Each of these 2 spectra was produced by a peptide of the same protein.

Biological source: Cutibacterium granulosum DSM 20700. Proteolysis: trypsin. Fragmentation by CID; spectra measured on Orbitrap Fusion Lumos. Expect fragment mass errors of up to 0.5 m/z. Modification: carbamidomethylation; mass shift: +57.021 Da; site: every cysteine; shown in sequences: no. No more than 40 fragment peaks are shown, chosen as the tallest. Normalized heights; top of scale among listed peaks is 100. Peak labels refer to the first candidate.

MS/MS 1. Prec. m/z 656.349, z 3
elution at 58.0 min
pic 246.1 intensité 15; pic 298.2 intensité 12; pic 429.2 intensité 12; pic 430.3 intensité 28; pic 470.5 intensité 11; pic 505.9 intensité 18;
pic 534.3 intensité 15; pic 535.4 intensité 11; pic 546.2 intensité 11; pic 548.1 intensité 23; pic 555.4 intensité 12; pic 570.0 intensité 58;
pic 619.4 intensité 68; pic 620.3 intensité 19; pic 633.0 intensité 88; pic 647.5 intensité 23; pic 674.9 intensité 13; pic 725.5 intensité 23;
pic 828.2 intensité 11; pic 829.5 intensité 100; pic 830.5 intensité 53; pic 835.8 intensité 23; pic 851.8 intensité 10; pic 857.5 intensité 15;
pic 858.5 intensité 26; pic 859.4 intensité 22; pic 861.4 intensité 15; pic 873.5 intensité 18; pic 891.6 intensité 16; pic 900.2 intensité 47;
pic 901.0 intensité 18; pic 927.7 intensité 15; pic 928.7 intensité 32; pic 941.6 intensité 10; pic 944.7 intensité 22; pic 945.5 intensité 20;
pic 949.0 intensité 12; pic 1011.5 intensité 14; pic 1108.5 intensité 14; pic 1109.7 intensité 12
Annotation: 246.1 [y2+] | 619.4 [y5+] | 829.5 [y7+] | 548.1 [y9++] | 725.5 [y12++] | 835.8 [y14++] | 900.2 [y15++] | 949.0 [y16++] | 633.0 [y16+++] | 298.2 [b3+] | 873.5 [b8+] | 505.9 [b9++] | 570.0 [b10++] | 674.9 [b12++] | 861.4 [b15++] | 470.5 [y8-H2O++] | 620.3 [y5+ isotope] | 830.5 [y7+ isotope]
Interpretation: APEGYELIHQPIPFEVK
Estimated confidence: 0.99

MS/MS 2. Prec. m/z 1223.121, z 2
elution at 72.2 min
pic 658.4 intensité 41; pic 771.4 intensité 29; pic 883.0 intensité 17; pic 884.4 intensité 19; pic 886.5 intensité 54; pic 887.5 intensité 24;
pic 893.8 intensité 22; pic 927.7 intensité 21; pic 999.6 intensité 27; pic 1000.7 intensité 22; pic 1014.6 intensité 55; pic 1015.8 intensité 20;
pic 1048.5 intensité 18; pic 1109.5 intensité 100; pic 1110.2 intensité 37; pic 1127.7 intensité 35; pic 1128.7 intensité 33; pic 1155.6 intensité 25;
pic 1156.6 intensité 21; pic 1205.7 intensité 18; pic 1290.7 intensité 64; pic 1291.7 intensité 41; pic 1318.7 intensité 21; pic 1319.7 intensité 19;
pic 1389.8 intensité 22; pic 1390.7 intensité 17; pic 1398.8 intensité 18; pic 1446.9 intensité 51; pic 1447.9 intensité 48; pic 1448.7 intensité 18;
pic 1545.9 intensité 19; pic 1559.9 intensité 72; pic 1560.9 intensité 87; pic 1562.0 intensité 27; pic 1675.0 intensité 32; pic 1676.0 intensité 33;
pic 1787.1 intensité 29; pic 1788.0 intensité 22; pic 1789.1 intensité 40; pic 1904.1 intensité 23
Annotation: 1014.6 [y9+] | 1127.7 [y10+] | 1290.7 [y11+] | 1389.8 [y12+] | 1446.9 [y13+] | 1559.9 [y14+] | 1675.0 [y15+] | 1788.0 [y16+] | 1109.5 [y19++] | 658.4 [b5+] | 771.4 [b6+] | 886.5 [b7+] | 999.6 [b8+] | 1155.6 [b10+] | 1318.7 [b11+] | 884.4 [y8-NH3+] | 887.5 [b7+ isotope] | 1156.6 [b10+ isotope] | 1291.7 [y11+ isotope] | 1319.7 [b11+ isotope] | 1390.7 [y12+ isotope] | 1447.9 [y13+ isotope] | 1560.9 [y14+ isotope] | 1676.0 [y15+ isotope]
Interpretation: IDWKDLDLGVYLLQETDSHGK
Estimated confidence: 0.99

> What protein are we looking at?
Uncharacterized protein (L860_00850, A0A9X5LUT5).

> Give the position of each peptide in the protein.
IDWKDLDLGVYLLQETDSHGK (130-150), APEGYELIHQPIPFEVK (448-464).

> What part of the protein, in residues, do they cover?
Of the 552 residues in the protein, the peptides cover 38, or 7%.